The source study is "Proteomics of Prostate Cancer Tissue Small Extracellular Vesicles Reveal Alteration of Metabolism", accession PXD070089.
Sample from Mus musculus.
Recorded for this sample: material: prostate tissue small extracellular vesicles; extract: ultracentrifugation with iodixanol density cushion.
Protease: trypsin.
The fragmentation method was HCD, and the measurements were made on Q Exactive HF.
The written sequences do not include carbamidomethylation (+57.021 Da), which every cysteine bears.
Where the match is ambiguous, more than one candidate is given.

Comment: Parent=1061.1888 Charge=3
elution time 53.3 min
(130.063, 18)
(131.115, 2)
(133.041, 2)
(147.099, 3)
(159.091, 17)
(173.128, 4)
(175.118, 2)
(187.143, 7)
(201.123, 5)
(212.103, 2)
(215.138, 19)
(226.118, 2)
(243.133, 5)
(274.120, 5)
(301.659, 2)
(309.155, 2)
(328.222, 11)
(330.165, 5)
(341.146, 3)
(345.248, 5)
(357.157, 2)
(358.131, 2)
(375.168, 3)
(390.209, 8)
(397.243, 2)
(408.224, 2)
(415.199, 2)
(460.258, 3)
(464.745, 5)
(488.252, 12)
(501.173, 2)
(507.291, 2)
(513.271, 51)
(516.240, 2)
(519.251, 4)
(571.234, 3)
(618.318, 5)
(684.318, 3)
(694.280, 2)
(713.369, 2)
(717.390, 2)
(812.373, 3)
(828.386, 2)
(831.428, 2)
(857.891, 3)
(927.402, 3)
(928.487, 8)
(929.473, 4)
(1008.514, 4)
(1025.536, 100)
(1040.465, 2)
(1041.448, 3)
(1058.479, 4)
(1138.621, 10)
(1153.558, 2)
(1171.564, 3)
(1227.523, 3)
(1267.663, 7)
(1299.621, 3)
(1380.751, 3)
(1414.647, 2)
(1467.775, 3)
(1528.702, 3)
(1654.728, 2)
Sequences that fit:
#1 TLLCPQDTELQDNWSLELPPNVVEGSAR | very high
PTMs: only the fixed ones; Elemental formula: C137H217N37O48S; Calculated mass: 3180.5397 Da; Share of listed intensity explained: 85%; Bond coverage: 22 of 27; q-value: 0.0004; Protein: Pregnancy zone protein (Pzp, Q61838); Protein positions: 930-957; Order not fixed by the main ion series: T1-L2, P5-Q6, T8-E9, G25-A27
Peaks accounted for: 175.118 (y1), 390.209 (y4), 519.251 (y5), 618.318 (y6), 717.390 (y7), 831.428 (y8), 928.487 (y9), 464.745 (y9++), 1025.536 (y10), 513.271 (y10++), 1138.621 (y11), 1267.663 (y12), 1380.751 (y13), 1467.775 (y14), 215.138 (b2), 328.222 (b3), 488.252 (b4), 713.369 (b6), 828.386 (b7), 1058.479 (b9), 1171.564 (b10), 1299.621 (b11), 1414.647 (b12), 1528.702 (b13), 1008.514 (y10-NH3), 1040.465 (b9-H2O), 1041.448 (b9-NH3), 1153.558 (b10-H2O), 187.143 (a2), 460.258 (a4), 173.128 (internal SL-CO), 201.123 (internal SL), 212.103 (internal PN), 226.118 (internal PQ), 243.133 (internal EL), 274.120 (internal LC), 309.155 (internal PPN), 330.165 (internal SLE), 341.146 (internal PQD), 408.224 (internal PPNV), 501.173 (internal CPQD), 507.291 (internal PPNVV), 516.240 (internal WSLE), 571.234 (internal PQDTE), 684.318 (internal PQDTEL), 159.091 (imm W)